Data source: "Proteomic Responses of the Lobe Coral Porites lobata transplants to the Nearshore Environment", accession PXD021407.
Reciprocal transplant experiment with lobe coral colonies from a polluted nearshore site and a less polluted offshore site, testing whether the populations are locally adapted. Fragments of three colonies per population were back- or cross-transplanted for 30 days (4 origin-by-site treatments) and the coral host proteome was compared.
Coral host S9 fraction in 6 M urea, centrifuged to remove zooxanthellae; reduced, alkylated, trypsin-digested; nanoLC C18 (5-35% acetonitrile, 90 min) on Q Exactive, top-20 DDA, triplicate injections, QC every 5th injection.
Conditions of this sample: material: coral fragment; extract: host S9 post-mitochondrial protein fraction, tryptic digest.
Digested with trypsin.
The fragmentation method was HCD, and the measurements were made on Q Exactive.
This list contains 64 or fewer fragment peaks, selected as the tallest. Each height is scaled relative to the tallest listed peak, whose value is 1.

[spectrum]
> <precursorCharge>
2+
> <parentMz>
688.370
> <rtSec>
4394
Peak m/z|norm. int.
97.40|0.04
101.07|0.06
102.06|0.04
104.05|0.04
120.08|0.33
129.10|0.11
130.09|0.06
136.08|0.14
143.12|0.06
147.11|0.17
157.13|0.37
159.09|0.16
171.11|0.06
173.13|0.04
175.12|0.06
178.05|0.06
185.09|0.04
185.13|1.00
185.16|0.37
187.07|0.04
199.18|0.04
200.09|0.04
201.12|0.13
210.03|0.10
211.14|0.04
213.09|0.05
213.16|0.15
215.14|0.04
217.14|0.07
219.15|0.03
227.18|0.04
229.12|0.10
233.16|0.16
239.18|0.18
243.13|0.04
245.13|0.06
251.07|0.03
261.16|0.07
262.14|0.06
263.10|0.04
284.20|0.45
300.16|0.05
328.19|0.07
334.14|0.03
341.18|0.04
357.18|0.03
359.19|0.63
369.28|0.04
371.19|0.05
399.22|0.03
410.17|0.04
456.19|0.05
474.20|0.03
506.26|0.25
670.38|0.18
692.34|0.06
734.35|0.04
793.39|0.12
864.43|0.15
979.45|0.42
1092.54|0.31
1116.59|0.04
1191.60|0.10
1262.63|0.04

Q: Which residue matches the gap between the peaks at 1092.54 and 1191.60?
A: A gap of 99.06 fits valine (V), residue mass 99.07.

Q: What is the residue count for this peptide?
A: 12 residues long.

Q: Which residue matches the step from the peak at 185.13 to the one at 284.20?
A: Peak-to-peak difference 99.07; matches valine (V), residue mass 99.07.

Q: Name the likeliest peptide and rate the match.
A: LAVIDATWFPDK
Est. probability: 99%

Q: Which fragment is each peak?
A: F immonium at 120.08 | y1-H2O at 129.10 | y1-NH3 at 130.09 | int AV-CO at 143.12 | y1 at 147.11 | a2 at 157.13 | W immonium at 159.09 | int AV at 171.11 | int PD-CO at 185.09 | b2 at 185.13 | int VI-CO at 185.16 | int DA at 187.07 | int ID-CO at 201.12 | int PD at 213.09 | int VI at 213.16 | int ID at 229.12 | y2 at 262.14 | b3 at 284.20 | int IDA at 300.16 | int VID at 328.19 | y3-H2O at 341.18 | y3 at 359.19 | int AVID at 399.22 | int DATW at 474.20 | y4 at 506.26 | y5 at 692.34 | y6 at 793.39 | y7 at 864.43 | y8 at 979.45 | y9 at 1092.54 | y10 at 1191.60 | y11 at 1262.63

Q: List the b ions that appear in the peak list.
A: b2 and b3.

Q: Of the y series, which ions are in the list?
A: y1, y2, y3, y4, y5, y6, y7, y8, y9, y10 and y11.